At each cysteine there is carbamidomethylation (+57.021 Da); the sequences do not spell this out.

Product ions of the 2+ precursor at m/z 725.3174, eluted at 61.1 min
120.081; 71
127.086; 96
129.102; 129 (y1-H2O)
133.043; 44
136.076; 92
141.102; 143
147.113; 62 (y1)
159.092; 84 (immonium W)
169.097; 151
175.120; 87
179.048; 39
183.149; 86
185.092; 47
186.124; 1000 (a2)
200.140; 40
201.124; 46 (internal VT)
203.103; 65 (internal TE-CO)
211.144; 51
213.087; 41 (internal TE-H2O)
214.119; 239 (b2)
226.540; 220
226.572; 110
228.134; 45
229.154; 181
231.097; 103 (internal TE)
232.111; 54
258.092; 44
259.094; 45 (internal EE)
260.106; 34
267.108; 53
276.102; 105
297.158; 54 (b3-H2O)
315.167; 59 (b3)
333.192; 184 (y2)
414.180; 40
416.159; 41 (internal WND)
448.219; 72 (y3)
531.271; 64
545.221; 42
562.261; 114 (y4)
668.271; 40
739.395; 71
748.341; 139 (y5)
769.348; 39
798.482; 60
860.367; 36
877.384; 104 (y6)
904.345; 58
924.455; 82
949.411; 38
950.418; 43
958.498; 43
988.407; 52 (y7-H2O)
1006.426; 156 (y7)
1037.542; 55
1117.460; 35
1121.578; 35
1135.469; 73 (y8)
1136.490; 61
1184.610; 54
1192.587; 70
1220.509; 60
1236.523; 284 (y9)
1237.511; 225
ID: NVTEEEWNDWK (99%)
Modified residues: none
Molecular formula: C64H88N16O23
Mass error: -0.4 ppm
Share of listed intensity explained: 51%
Cleavages seen: 9 of 10
Taxon: Fervidobacterium changbaicum
Measured neutral mass: 1448.620 Da
Order not shown by the fragments: N1-V2

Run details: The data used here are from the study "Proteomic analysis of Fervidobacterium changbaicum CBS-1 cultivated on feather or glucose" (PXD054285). Species: Fervidobacterium changbaicum. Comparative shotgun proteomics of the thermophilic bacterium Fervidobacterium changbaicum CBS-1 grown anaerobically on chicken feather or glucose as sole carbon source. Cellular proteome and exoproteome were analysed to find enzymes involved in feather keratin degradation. Sample conditions: strain: CBS-1; genome: CP026721. enzyme=trypsin. Recorded on Orbitrap Exploris 480.